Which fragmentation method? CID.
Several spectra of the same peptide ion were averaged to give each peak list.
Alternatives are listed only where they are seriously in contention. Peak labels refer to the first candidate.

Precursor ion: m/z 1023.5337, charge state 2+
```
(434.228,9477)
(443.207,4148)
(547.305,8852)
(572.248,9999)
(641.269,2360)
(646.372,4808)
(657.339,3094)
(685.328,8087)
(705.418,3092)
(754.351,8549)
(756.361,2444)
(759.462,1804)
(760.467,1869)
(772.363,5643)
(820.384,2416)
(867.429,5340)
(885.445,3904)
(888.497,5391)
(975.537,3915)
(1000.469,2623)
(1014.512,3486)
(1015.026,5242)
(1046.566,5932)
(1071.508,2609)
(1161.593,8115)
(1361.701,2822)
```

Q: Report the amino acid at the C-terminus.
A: R (arginine).

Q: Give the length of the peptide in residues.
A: Its length is 19 residues.

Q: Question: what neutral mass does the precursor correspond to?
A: Take the m/z, subtract 1.00728, multiply what remains by 2, and you get 2045.053 Da.

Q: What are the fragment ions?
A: 434.23 y4, 443.21 b4, 547.31 y5, 572.25 b5, 646.37 y6, 657.34 a6, 685.33 b6, 754.35 b7-H2O, 759.46 y7, 772.36 b7, 867.43 b8-H2O, 885.45 b8, 888.50 y8, 975.54 y9, 1000.47 b9, 1014.51 parent-H2O^2, 1015.03 parent-H2O^2 13C, 1046.57 y10, 1071.51 b10, 1161.59 y11, 1361.70 y13

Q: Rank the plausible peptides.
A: IEAEELSLDASEIVIASTR, confident